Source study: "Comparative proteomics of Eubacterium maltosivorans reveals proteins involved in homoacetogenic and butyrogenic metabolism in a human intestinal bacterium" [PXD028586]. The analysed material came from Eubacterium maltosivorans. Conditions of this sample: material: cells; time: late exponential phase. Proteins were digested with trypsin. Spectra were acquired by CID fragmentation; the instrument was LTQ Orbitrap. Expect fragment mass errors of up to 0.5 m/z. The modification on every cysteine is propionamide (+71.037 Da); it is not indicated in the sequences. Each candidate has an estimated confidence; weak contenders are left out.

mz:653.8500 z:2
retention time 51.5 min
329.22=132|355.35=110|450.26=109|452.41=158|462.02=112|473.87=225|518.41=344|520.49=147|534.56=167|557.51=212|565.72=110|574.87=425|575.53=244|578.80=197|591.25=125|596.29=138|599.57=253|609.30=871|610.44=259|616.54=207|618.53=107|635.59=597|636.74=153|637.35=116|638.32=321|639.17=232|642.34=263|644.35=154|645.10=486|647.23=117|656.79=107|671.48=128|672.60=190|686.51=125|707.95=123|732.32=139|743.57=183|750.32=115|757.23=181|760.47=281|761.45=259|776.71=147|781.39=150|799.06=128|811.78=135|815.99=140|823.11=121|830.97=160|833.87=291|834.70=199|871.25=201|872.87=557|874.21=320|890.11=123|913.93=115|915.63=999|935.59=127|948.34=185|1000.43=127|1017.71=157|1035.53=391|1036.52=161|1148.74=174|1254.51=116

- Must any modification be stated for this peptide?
  No.

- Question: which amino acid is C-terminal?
  Lysine (K).

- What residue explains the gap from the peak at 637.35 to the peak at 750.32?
  A gap of 112.97 fits leucine or isoleucine (L/I), residue mass 113.08.

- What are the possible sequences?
  SAISDYIANKPK (near certain)

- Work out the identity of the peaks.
  557.51 y5+, 1035.53 y9+, 518.41 y9++, 1148.74 y10+, 574.87 y10++, 637.35 b6+, 750.32 b7+, 935.59 b9+, 355.35 y3-NH3+, 732.32 b7-H2O+, 645.10 precursor-H2O++, 1036.52 y9+ 13C

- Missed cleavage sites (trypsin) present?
  The peptide contains none.

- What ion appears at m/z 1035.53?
  That's y9+ at m/z 1035.53, in other words the last 9 residues (SDYIANKPK), charge 1+.